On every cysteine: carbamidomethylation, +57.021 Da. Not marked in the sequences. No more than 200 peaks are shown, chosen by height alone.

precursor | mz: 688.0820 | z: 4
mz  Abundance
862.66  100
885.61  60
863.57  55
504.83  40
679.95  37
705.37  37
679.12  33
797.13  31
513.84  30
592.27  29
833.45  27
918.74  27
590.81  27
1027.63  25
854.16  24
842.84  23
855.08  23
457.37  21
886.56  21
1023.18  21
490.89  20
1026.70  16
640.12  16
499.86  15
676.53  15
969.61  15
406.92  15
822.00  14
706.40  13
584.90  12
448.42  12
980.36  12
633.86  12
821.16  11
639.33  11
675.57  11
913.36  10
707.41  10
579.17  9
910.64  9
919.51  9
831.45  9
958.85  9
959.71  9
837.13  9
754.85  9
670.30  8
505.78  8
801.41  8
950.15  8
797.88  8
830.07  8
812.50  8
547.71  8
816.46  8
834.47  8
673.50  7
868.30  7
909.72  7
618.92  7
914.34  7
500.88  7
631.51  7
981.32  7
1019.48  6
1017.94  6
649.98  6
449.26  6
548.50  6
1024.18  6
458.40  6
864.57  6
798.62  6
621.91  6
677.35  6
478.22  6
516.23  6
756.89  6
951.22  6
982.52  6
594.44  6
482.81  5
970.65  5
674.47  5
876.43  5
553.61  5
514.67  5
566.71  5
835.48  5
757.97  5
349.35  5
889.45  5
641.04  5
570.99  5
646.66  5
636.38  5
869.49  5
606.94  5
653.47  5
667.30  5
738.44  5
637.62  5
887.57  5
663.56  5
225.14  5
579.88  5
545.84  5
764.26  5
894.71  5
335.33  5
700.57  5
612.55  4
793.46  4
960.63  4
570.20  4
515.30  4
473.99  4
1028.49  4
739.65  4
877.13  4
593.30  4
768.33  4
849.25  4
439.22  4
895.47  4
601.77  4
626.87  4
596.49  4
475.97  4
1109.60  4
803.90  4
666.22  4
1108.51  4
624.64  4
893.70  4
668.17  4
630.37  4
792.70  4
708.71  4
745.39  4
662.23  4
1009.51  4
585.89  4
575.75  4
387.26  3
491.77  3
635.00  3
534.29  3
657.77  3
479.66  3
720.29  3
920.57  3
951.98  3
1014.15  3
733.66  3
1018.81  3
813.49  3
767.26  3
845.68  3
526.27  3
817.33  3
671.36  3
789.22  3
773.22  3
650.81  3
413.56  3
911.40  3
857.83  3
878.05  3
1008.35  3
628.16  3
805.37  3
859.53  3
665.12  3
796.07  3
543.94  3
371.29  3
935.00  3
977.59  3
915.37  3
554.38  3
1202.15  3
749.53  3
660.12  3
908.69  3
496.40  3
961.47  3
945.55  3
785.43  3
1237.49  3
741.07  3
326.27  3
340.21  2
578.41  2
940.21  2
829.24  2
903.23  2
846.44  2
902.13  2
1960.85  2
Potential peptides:
#1 SHAHTYDTIMNKIEQFQLNEMAK | near certain
Theoretical neutral mass: 2748.3000 Da | Mass error: -0.4 ppm | Cleavages seen: 13 of 22 | Stretches of unproven order: S1-H2, A3-T5, Y6-D7, N11-E14, M21-K23
Fragment ions:
b2 225.14
b7(2+) 406.92
b8(2+) 457.37
y4 478.22
y8(2+) 490.89
b9-H2O(2+) or b13(3+) 504.83
b9(2+) 513.84
b5 534.29
b10(2+) 579.17
b15(3+) 590.81
y5 592.27
y5 13C 593.30
y17-H2O(3+) or b6-H2O 679.12
y6 705.37
y6 13C 706.40
y13(2+) 797.13
b20(3+) 801.41
b14(2+) 821.16
y7 833.45
y7 13C 834.47
y21(3+) 842.84
y14(2+) 862.66
b15(2+) 885.61
b8 913.36
b8 13C 914.34
y15(2+) 918.74
b16-H2O(2+) 950.15
b16(2+) 958.85
y16(2+) 969.61
y8 980.36
y8 13C 981.32
b17(2+) 1023.18
b9 or y17(2+) 1026.70

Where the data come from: Species of origin: Magallana gigas. Experimental condition: material: gill mitochondria; extract: phosphoprotein-enriched mitochondrial proteins. The digestion used trypsin. Fragment m/z values are accurate only to about 0.5.